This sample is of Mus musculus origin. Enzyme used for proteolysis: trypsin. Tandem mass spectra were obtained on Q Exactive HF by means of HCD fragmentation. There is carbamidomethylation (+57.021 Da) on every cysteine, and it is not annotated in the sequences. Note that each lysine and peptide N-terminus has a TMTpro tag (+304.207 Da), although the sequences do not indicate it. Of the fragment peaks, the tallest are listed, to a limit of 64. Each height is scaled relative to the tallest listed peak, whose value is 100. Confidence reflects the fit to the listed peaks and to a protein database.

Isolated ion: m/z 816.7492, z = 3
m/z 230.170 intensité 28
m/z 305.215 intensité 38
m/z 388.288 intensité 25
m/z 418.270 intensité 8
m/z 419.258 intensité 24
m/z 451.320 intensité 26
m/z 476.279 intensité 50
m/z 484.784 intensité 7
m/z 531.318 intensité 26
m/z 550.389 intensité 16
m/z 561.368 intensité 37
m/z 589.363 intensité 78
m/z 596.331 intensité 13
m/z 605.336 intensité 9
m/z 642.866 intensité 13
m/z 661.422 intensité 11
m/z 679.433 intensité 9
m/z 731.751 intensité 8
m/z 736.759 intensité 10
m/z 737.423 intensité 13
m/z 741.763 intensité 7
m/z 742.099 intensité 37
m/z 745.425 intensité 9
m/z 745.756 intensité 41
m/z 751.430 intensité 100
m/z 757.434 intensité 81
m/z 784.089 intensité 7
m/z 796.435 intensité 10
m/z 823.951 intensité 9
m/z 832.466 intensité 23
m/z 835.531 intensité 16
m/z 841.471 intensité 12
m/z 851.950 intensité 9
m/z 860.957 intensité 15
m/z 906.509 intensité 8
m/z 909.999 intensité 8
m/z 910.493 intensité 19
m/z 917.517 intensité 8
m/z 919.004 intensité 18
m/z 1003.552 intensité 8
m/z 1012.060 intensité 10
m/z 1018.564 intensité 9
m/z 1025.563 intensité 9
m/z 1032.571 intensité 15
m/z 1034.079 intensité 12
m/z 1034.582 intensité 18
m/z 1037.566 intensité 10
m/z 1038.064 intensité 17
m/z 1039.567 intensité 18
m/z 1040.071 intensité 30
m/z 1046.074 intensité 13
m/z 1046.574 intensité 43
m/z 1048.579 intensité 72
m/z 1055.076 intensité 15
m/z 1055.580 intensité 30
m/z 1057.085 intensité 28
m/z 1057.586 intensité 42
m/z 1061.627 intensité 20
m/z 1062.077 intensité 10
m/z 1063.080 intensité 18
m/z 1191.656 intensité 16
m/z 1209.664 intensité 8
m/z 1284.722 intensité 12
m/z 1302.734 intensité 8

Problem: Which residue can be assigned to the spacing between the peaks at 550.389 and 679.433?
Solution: Delta = 129.044; match: glutamate (E) (residue mass 129.043).

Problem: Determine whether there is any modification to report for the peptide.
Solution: Yes. On the peptide: phosphorylation on S6 and phosphorylation on S10.

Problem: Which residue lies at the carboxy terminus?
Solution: Lysine (K).

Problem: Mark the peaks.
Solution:
- 451.320: y1 +K
- 550.389: y2 +V
- 679.433: y3 +E
- 835.531: y4 +R
- 418.270: y4^2
- 1061.627: y6 +PE
- 531.318: y6^2
- 419.258: b1 +N
- 476.279: b2 +G
- 589.363: b3 +L
- 661.422: y3-H2O
- 1284.722: y9-H3PO4
- 642.866: y9-H3PO4^2
- 484.784: b7-H3PO4^2
- 561.368: a3
- 784.089: precursor-H3PO4^3
- 305.215: cleaved tag

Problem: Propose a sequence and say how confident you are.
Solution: NGLPGS(+79.97)RPGS(+79.97)PEREVK
How sure: 99%